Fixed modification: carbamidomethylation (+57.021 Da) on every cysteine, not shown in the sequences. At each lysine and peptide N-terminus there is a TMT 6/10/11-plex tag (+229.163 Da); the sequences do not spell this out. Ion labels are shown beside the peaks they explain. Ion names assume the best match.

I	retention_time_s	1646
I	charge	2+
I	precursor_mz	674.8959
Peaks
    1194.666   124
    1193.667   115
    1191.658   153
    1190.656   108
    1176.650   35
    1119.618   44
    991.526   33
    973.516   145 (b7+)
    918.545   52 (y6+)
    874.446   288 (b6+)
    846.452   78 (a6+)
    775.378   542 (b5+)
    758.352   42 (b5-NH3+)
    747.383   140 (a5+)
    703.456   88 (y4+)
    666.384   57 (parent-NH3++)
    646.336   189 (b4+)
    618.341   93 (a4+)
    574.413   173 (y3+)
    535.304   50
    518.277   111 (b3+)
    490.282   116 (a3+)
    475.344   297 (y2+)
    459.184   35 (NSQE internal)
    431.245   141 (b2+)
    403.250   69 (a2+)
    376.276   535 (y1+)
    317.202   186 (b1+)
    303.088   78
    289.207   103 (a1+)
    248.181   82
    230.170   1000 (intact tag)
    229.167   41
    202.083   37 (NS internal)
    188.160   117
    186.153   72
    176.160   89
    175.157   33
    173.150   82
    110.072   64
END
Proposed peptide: SNSQEVVK [very strong, 99%]
Explained intensity: 77%
Protein: Probable cytosolic iron-sulfur protein assembly protein CIAO1 homolog (PF3D7_1209400, Q8I5V5)
Taxon: Plasmodium falciparum
Order not shown by the fragments: none

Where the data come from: Species sampled: Plasmodium falciparum. Live parasite cells treated with SC83288 dose series or DMSO, heat challenged, soluble proteins digested, TMT labelled (DMSO TMT131, highest dose TMT126), pooled, high-pH reversed-phase fractionated into 20 fractions, analysed on Q Exactive. Sample conditions: run type: fraction series; material: live cells; treatment: SC83288 dose series and vehicle (DMSO); thermal challenge temperature: 37 °C; TMT channels: 10-point SC83288 concentration range and DMSO; fraction: 8. The digest was prepared with trypsin. These are HCD spectra acquired on Q Exactive.